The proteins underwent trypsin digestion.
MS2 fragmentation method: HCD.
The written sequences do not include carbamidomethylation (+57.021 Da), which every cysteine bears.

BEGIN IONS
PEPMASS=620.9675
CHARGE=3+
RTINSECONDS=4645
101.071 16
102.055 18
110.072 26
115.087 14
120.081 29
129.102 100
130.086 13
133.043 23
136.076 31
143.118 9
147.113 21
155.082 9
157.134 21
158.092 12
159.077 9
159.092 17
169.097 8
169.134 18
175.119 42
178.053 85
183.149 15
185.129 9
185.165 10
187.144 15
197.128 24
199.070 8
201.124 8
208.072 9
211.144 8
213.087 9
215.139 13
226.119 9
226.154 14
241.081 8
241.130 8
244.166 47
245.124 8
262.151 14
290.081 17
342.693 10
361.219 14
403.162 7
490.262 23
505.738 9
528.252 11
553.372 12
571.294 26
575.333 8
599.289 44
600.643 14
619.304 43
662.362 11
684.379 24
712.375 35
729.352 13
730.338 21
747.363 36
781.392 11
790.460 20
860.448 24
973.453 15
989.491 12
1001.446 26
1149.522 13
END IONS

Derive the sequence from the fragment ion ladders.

The neutral mass calculated from the precursor m/z 620.9675 and charge 3+ is 1859.881 Da.

y series, C-terminal residue first, counted from water plus a proton (19.018):
y1 175.119: +156.101 = R
y2 262.151: +87.032 = S
y3 361.219: +99.068 = V
y4 490.262: +129.043 = E
y5 619.304: +129.042 = E
y6 747.363: +128.059 = Q
y7 860.448: +113.085 = L/I
y8 989.491: +129.043 = E
y9 1149.522: +160.031 = C(+57.02)
From the end of the y ladder to the whole peptide (MH+): 711.37 = a gap that this step does not resolve

Series: b; read from: N-terminus; start: a proton (1.007):
b 528.252: +527.245 = a gap that this step does not resolve
b 599.289: +71.037 = A
b 712.375: +113.086 = L/I
b 1001.446: +289.071 = perhaps C(+57.02) + E (order unknown)

These steps get as far as (527.245 Da)ALCELQEEVSR, leaving the gaps open. Leu and Ile weigh the same, so both are written L.

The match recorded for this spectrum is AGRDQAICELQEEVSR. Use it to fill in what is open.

- AGRDQ: calculated 527.245, observed 527.245
Its calculated mass is 1859.880 Da, and the precursor gives 1859.881.

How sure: 0.99
Annotation: 101.071: a2 | 102.055: Imm-E | 133.043: Imm-C(cam) | 158.092: y1-NH3 | 175.119: y1 | 245.124: y2-NH3 | 262.151: y2 | 361.219: y3 | 403.162: int. ICE | 490.262: y4 | 528.252: b5 | 571.294: a6 | 599.289: b6 | 619.304: y5 | 684.379: a7 | 712.375: b7 | 729.352: y6-H2O | 730.338: y6-NH3 | 747.363: y6 | 860.448: y7 | 973.453: a9 | 989.491: y8 | 1001.446: b9 | 1149.522: y9